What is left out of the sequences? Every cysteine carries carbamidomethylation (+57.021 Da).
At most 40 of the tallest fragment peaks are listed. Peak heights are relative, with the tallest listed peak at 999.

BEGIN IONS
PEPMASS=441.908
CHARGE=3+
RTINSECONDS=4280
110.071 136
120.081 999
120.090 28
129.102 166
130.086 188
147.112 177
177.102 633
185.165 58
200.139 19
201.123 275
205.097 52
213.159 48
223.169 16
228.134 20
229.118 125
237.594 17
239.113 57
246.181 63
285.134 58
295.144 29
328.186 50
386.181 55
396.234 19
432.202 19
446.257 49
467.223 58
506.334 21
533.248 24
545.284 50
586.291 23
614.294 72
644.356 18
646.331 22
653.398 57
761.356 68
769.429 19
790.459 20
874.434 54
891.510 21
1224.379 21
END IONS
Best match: GFDLTHFFLVK
Match probability: 99%
Modifications: none
Calculated monoisotopic mass: 1322.7023 Da
Matched intensity: 88%
Backbone bonds with an ion: 7 of 10
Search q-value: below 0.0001
Protein match: Uncharacterized protein (PHATRDRAFT_43136, B7FQR7)
Protein's organism: Phaeodactylum tricornutum
Neutral mass: 1322.702 Da
Explained peaks: {"110.071": "immonium H", "120.081": "immonium F", "129.102": "y1-H2O+", "130.086": "y1-NH3+", "147.112": "y1+", "177.102": "a2+", "185.165": "LV-CO internal", "201.123": "DL-CO internal", "205.097": "b2+", "213.159": "LV internal", "229.118": "DL internal", "239.113": "TH internal", "246.181": "y2+", "285.134": "HF internal", "295.144": "FF internal", "386.181": "THF internal", "432.202": "HFF internal", "446.257": "y7++", "467.223": "DLTH internal", "506.334": "y4+", "533.248": "THFF internal", "545.284": "HFFL internal", "653.398": "y5+", "790.459": "y6+", "891.510": "y7+"}

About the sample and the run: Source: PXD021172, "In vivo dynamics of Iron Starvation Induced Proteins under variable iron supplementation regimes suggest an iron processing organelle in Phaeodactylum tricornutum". Sample source (organism): Phaeodactylum tricornutum. Protease: trypsin. Run on Q Exactive Plus.